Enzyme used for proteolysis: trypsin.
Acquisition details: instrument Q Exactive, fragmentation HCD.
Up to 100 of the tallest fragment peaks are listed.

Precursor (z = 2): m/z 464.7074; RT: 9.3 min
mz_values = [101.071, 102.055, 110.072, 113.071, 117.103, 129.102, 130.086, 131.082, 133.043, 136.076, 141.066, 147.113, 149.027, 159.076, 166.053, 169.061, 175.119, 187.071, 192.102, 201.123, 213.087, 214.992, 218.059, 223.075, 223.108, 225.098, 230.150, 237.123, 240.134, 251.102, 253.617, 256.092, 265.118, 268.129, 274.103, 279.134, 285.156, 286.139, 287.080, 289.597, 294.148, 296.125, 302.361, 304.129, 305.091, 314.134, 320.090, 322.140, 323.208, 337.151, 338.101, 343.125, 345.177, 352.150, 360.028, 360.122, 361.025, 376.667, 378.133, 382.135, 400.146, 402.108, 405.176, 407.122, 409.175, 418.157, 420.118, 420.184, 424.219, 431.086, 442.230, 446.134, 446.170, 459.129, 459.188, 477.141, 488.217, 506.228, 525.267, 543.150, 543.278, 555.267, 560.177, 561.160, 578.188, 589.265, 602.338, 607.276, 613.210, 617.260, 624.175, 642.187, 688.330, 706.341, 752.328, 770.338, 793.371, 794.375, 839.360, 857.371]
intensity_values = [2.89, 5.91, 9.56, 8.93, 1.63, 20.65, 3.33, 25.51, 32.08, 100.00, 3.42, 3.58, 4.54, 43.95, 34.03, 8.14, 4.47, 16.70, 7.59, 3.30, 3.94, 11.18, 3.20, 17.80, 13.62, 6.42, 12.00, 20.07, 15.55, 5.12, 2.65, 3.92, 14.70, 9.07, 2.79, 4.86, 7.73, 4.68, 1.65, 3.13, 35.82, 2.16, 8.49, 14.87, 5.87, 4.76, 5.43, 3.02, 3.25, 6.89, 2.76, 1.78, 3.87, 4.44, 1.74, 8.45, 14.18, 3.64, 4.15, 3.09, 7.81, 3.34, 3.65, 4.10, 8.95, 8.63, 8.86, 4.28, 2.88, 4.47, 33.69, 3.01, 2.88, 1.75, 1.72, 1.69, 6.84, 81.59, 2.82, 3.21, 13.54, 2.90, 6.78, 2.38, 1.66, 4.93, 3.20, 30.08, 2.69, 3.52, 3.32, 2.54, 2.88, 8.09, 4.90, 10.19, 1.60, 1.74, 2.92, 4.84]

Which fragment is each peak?
  147.11 y1 +K
  294.15 y2 +M[Oxidation]
  409.18 y3 +D
  506.23 y4 +P
  253.62 y4++
  607.28 y5 +T
  770.34 y6 +Y
  857.37 y7 +S
  159.08 b2 +AS
  322.14 b3 +Y
  129.10 y1-H2O
  130.09 y1-NH3
  230.15 y2-CH4SO
  345.18 y3-CH4SO
  442.23 y4-CH4SO
  488.22 y4-H2O
  543.28 y5-CH4SO
  589.27 y5-H2O
  706.34 y6-CH4SO
  752.33 y6-H2O
  376.67 y6-H2O++
  793.37 y7-CH4SO
  839.36 y7-H2O
  420.18 y7-H2O++
  141.07 b2-H2O
  304.13 b3-H2O
  405.18 b4-H2O
  617.26 b6-H2O
  131.08 a2
  213.09 internal PD
  223.11 internal SY-CO
  237.12 internal YT-CO
  251.10 internal SY
  265.12 internal YT
  296.13 internal TPD-H2O
  314.13 internal TPD
  352.15 internal SYT
  360.12 internal PDM[Oxidation]
  136.08 immonium Y

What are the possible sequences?
ASYTPDM[Oxidation]K
Probability correct: 99%
Close rivals: -

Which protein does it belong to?
Tol-Pal system protein TolB (tolB, Q5ZV69), residues 325 to 332.

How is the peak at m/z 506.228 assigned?
The m/z 506.228 peak is y4, meaning the last 4 residues (PDMK), charge 1+.

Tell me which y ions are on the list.
y1, y2, y3, y4, y5, y6 and y7.

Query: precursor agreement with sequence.
Expected m/z 464.7077; deviation -0.6 ppm.